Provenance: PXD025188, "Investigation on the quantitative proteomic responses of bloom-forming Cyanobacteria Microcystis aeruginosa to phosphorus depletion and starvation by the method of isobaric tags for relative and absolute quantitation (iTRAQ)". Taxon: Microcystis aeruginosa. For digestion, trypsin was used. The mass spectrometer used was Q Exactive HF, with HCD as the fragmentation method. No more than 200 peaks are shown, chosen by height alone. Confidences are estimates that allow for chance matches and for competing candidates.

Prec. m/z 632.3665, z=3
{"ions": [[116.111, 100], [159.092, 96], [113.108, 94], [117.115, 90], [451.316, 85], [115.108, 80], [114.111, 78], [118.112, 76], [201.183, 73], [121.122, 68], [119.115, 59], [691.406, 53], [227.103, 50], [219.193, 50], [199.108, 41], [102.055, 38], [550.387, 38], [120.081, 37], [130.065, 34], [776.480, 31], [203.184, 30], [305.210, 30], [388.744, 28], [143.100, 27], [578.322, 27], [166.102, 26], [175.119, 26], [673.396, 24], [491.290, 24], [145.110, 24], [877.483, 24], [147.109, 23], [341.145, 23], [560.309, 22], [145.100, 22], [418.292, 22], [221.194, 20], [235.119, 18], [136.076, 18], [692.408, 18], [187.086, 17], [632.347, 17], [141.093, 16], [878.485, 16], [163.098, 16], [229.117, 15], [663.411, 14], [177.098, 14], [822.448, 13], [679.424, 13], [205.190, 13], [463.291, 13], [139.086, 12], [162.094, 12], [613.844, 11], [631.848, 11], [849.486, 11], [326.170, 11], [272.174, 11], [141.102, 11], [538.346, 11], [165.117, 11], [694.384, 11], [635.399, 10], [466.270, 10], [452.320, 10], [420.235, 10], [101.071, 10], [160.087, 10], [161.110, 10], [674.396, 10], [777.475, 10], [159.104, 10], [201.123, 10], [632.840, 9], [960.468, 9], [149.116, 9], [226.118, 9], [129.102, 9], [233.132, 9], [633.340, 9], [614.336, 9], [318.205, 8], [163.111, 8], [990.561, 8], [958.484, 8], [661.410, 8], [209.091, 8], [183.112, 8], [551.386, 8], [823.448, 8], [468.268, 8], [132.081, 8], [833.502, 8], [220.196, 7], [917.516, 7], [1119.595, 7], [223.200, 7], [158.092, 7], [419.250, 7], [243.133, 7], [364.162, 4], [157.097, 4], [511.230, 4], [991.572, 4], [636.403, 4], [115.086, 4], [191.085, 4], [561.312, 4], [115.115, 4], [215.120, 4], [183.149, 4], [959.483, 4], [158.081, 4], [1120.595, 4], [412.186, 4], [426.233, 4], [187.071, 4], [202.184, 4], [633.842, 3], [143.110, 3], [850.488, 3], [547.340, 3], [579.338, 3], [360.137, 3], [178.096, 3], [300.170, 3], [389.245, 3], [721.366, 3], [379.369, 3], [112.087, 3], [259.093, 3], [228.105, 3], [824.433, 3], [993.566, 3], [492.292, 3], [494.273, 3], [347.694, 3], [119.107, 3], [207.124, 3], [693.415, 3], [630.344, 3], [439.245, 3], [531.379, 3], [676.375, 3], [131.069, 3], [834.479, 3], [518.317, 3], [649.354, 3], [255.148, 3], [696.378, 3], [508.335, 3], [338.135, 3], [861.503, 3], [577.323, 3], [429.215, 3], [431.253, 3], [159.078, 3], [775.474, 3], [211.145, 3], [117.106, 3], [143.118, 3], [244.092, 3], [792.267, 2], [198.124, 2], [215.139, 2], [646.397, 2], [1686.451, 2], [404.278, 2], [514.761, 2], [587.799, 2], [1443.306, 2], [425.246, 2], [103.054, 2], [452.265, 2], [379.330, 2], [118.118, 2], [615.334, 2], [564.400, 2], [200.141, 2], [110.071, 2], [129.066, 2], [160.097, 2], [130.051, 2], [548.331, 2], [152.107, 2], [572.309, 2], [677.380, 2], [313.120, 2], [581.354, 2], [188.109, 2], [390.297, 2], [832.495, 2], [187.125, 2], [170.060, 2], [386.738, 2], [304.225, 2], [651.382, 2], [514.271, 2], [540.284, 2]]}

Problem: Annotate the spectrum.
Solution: y1 +K(itraq8) (451.32); y2 +V (550.39); y3 +E (679.42); y4 +P (776.48); y4^2 (388.74); b1 +(itraq8)-W (491.29); b2 +S (578.32); b3 +L (691.41); b4 +W (877.48); b5 +L (990.56); y3-18 (661.41); y9-17^2 (694.38); b2-18 (560.31); b3-18 (673.40); a1 (463.29); a3 (663.41); a4 (849.49); internal PEV (326.17); internal WLE (429.22); E immonium (102.06); W immonium (159.09); tag ion (305.21); reporter ion (113.11); reporter ion (114.11); reporter ion (115.11); reporter ion (115.12); reporter ion (116.11); reporter ion (117.11); reporter ion (117.12); reporter ion (118.11); reporter ion (118.12); reporter ion (119.11); reporter ion (119.12); reporter ion (121.12); W immonium+i (160.10); y4^2+i (389.25); y1+i (452.32); b1+i (492.29); y2+i (551.39); b2-18+i (561.31); b3-18+i (674.40); b3+i (692.41); b3+2i (693.42); a4+i (850.49); b4+i (878.49); b5+i (991.57)

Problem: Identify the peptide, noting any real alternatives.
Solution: (itraq8)-WSLWLEPEVK(itraq8)
Confidence in the match: 99%
Next best: n/a

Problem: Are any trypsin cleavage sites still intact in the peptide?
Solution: Zero.